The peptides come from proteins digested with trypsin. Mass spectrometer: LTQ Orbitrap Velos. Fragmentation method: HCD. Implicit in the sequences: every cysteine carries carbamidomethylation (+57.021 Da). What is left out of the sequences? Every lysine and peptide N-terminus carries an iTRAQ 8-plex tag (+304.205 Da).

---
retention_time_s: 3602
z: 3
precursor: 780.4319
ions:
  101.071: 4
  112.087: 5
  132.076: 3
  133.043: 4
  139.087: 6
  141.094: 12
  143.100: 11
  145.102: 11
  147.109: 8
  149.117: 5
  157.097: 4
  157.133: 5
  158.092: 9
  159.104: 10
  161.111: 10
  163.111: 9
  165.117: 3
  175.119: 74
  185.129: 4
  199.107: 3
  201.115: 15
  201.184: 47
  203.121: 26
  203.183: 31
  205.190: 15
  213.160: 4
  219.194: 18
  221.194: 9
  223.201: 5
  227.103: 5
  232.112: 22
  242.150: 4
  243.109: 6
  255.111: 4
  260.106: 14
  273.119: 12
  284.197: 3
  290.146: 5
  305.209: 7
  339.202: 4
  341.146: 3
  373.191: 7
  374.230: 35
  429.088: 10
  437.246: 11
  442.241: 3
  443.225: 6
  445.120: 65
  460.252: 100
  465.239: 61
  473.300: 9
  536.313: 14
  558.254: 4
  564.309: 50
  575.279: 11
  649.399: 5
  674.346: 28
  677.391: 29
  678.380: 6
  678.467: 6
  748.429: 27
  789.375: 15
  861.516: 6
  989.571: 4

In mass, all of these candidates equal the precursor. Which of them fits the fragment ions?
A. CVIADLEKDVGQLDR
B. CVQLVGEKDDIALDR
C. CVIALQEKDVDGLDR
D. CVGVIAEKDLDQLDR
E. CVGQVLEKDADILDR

Selected: C, CVIALQEKDVDGLDR.

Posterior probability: 99%
Fragment matches: 175.119 (y1); 290.146 (y2); 460.252 (y4); 575.279 (y5); 674.346 (y6); 789.375 (y7); 465.239 (b1); 564.309 (b2); 677.391 (b3); 748.429 (b4); 861.516 (b5); 989.571 (b6); 158.092 (y1-NH3); 273.119 (y2-NH3); 442.241 (y4-H2O); 443.225 (y4-NH3); 558.254 (y5-NH3); 437.246 (a1); 536.313 (a2); 649.399 (a3); 157.133 (internal IA-CO); 185.129 (internal IA); 213.160 (internal VI); 242.150 (internal LQ); 284.197 (internal VIA); 101.071 (Q immonium); 112.087 (R-NH3 immonium); 133.043 (C(cam) immonium); 305.209 (cleaved tag)